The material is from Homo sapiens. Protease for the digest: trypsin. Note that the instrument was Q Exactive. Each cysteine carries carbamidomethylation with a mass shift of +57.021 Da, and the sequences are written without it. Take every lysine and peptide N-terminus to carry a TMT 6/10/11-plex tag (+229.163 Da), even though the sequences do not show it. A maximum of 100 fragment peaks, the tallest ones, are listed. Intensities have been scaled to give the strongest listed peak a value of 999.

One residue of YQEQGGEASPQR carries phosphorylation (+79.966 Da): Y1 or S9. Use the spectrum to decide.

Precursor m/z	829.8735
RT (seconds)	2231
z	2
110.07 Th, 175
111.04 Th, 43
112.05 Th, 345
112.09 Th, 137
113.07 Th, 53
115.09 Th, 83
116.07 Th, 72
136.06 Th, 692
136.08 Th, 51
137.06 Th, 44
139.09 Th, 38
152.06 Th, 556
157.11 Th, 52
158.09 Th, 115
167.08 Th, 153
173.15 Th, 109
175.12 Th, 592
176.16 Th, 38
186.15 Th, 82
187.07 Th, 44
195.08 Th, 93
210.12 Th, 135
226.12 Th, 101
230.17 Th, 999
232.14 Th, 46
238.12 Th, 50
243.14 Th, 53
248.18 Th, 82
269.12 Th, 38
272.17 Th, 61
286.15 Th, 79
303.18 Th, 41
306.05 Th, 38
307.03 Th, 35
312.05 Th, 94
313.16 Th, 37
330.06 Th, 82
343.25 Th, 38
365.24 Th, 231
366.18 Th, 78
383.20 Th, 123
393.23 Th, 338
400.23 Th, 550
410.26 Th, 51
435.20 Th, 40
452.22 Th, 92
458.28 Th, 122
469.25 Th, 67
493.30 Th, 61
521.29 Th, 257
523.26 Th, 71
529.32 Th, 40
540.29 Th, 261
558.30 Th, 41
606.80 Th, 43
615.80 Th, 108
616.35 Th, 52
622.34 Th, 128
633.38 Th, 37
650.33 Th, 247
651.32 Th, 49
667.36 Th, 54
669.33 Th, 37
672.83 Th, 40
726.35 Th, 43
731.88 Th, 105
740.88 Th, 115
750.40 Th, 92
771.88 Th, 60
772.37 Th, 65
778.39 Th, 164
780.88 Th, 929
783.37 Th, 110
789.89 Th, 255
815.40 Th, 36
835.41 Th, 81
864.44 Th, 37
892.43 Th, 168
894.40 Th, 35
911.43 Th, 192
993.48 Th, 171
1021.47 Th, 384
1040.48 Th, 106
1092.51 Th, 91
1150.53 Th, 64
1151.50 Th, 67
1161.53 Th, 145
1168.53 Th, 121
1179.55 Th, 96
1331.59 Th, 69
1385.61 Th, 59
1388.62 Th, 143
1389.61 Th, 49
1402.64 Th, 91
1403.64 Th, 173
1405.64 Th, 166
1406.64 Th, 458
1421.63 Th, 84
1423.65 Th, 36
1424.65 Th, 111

The modification is on S9: YQEQGGEAS[Phospho]PQR. Take b1 at 393.23, b2 at 521.29 and b7 at 1021.47: this evidence fits S9 and not Y1.

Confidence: 99%
Peak identities:
m/z 175.12: y1
m/z 303.18: y2
m/z 400.23: y3
m/z 393.23: b1
m/z 521.29: b2
m/z 650.33: b3
m/z 778.39: b4
m/z 835.41: b5
m/z 892.43: b6
m/z 1021.47: b7
m/z 1092.51: b8
m/z 157.11: y1-H2O
m/z 158.09: y1-NH3
m/z 286.15: y2-NH3
m/z 383.20: y3-NH3
m/z 469.25: y4-H3PO4
m/z 540.29: y5-H3PO4
m/z 669.33: y6-H3PO4
m/z 726.35: y7-H3PO4
m/z 783.37: y8-H3PO4
m/z 911.43: y9-H3PO4
m/z 1040.48: y10-H3PO4
m/z 1168.53: y11-H3PO4
m/z 1161.53: b9-H3PO4
m/z 365.24: a1
m/z 493.30: a2
m/z 622.34: a3
m/z 750.40: a4
m/z 864.44: a6
m/z 993.48: a7
m/z 780.88: precursor-H3PO4^2
m/z 187.07: GE internal
m/z 226.12: PQ internal
m/z 112.09: immonium R-NH3
m/z 136.08: immonium Y
m/z 230.17: cleaved tag